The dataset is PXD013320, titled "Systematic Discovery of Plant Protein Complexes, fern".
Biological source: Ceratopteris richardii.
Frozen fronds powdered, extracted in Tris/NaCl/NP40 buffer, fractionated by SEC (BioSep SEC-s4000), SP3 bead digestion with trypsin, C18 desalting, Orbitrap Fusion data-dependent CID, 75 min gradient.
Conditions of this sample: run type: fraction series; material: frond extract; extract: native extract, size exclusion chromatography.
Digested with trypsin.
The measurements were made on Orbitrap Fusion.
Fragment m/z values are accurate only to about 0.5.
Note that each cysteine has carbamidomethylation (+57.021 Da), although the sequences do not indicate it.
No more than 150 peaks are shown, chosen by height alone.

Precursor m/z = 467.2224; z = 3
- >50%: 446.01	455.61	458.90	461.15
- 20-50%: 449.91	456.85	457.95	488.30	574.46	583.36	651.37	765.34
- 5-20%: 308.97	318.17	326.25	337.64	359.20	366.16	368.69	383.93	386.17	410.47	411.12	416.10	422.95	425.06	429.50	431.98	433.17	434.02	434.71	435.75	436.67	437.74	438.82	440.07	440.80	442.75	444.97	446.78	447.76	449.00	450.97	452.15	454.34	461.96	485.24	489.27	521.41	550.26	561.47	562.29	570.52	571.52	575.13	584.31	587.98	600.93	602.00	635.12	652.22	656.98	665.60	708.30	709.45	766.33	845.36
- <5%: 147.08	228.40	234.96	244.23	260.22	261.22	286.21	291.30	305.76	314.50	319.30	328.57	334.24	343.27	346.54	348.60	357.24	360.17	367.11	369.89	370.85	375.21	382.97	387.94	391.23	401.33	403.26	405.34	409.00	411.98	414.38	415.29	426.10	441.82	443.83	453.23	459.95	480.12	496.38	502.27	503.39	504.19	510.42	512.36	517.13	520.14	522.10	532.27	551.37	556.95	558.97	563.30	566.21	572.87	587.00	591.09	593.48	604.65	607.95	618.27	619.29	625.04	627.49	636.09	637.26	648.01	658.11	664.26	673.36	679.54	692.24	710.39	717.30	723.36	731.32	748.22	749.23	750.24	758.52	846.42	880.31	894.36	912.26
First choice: SM[Oxidation]REDGGYEVIK
Chance of being right: 99%
Monoisotopic mass: 1398.6449 Da | Error: +0.3 ppm | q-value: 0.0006 | Order taken from the database: none
Peak annotations: 147.08 (y1) | 260.22 (y2) | 359.20 (y3) | 488.30 (y4) | 651.37 (y5) | 708.30 (y6) | 765.34 (y7) | 440.80 (y8^2+) | 583.36 (y10^2+) | 656.98 (y11^2+) | 234.96 (b2) | 391.23 (b3) | 520.14 (b4) | 635.12 (b5) | 318.17 (b5^2+) | 692.24 (b6) | 749.23 (b7) | 912.26 (b8) | 521.41 (b9^2+) | 366.16 (b7-H2O^2+) | 447.76 (b8-H2O^2+) | 461.15 (p-H2O^3+) | 360.17 (y3 isotope) | 652.22 (y5 isotope) | 766.33 (y7 isotope)